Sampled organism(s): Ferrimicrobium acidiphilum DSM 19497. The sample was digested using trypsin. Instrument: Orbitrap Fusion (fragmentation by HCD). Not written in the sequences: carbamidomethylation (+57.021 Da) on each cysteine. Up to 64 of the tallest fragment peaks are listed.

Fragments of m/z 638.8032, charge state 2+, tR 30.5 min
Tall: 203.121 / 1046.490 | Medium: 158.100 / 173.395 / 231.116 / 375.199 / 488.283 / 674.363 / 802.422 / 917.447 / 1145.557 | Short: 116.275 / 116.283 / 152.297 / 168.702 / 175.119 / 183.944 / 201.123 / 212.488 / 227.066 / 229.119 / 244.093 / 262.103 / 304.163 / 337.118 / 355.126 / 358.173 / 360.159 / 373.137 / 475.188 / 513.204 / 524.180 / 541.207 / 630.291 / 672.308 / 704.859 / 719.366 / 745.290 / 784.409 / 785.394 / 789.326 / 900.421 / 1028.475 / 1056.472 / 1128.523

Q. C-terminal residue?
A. It is arginine (R).

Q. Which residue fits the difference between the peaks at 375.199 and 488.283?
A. The spacing comes out at 113.084. That corresponds to leucine or isoleucine (L/I), residue mass 113.084.

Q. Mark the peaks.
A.
y1: 175.119
y2: 304.163
y3: 375.199
y4: 488.283
y5: 674.363
y6: 802.422
y7: 917.447
y8: 1046.490
y9: 1145.557
b2: 231.116
b3: 360.159
b4: 475.188
b6: 789.326
y3-NH3: 358.173
y6-H2O: 784.409
y6-NH3: 785.394
y7-NH3: 900.421
y8-H2O: 1028.475
y9-NH3: 1128.523
a2: 203.121
precursor-NH3^2+: 630.291
internal VE-CO: 201.123
internal VE: 229.119
internal DQ: 244.093
internal EDQ-H2O: 355.126
internal EDQ: 373.137

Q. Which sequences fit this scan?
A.
1. MVEDQWIAER: near certain, 99%

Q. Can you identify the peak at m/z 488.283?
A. The m/z 488.283 peak is y4, meaning the last 4 residues (IAER), charge 1+.

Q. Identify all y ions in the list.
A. y1, y2, y3, y4, y5, y6, y7, y8 and y9.